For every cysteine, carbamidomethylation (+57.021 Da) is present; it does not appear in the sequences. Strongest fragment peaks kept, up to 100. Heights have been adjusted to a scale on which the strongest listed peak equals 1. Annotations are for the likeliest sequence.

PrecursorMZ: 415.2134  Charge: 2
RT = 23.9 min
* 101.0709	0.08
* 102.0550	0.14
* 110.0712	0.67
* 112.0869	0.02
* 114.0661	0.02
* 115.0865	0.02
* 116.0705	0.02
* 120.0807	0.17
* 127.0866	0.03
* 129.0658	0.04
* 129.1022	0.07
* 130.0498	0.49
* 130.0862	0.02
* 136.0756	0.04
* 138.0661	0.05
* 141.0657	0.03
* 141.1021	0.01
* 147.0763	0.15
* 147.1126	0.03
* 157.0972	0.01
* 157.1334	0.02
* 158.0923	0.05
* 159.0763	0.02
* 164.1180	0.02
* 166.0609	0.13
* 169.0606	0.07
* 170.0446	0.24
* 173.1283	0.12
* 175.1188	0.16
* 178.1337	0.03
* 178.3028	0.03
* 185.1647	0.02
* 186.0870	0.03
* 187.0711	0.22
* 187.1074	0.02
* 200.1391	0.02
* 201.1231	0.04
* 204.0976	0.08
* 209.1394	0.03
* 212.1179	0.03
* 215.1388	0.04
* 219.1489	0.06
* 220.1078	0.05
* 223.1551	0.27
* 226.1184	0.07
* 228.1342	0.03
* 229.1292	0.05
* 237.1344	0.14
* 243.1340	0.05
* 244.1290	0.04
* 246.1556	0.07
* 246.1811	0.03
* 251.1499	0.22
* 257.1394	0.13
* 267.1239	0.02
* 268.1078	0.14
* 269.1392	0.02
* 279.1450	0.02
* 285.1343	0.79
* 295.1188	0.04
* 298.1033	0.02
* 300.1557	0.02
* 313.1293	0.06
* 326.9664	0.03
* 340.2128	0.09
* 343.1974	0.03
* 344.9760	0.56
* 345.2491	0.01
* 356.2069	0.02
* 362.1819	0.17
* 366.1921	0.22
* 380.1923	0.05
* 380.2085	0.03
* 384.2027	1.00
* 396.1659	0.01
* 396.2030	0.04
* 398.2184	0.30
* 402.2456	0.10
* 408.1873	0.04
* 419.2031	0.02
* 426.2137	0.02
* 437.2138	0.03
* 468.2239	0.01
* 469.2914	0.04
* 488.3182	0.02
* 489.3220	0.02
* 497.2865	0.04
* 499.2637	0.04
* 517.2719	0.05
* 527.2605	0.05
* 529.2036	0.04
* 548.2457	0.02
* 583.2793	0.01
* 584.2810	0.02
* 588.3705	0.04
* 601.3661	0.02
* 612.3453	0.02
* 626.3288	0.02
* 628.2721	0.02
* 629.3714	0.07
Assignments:
- 147.0763: y1 +Q
- 204.0976: y2 +G
- 583.2793: y5 +HIE
- 384.2027: b3 +VFH
- 497.2865: b4 +I
- 626.3288: b5 +E
- 129.0658: y1-H2O
- 130.0498: y1-NH3
- 186.0870: y2-H2O
- 187.0711: y2-NH3
- 366.1921: b3-H2O
- 219.1489: a2
- 356.2069: a3
- 469.2914: a4
- 300.1557: internal IEG
- 362.1819: internal HIE-H2O
- 380.1923: internal HIE
- 398.2184: internal FHI
- 437.2138: internal HIEG
- 527.2605: internal FHIE
- 101.0709: immonium Q
- 102.0550: immonium E
- 110.0712: immonium H
- 120.0807: immonium F
Possible identities: {"VFHIEGQ": "85%"}
Theoretical neutral mass: 828.4130 Da
Mass error: -0.9 ppm
Explained intensity: 45%
Measured neutral mass: 828.412 Da
Order not shown by the fragments: V1-F2

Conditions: Species: Scylla paramamosain. Cleaved with trypsin. Acquisition: HCD on Orbitrap Fusion Lumos.